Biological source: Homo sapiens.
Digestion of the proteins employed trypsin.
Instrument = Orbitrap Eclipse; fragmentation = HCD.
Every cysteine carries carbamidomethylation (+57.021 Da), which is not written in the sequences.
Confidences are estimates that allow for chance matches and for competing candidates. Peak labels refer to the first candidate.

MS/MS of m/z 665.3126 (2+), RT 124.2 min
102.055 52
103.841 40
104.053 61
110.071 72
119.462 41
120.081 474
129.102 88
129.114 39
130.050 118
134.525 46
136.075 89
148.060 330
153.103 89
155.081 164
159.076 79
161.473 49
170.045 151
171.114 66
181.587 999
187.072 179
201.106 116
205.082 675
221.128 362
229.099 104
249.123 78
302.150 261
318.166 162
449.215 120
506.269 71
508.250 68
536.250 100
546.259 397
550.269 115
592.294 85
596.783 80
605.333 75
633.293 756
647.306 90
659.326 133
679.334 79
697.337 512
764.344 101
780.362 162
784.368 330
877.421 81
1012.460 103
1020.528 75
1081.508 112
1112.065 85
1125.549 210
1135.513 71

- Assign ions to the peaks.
  148.060  y1 +E
205.082  y2 +G
318.166  y3 +L
546.259  y5 +PM
633.293  y6 +S
780.362  y7 +F
1081.508  y10 +PGF
249.123  b2 +TF
550.269  b5 +PGF
697.337  b6 +F
784.368  b7 +S
1012.460  b9 +PM
1125.549  b10 +L
130.050  y1-H2O
187.072  y2-H2O
679.334  b6-H2O
221.128  a2
155.081  int PG
171.114  int LG
201.106  int PM-CO
229.099  int PM
302.150  int FPG
536.250  int PGFFS
102.055  imm(E)
104.053  imm(M)
120.081  imm(F)

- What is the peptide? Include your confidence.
    TFPGFFSPMLGE 99%

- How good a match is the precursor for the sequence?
  theoretical_mz=665.3128; error=-0.3 ppm.

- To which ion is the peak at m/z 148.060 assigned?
  m/z 148.060 = y1; the last residue (E), charge 1+.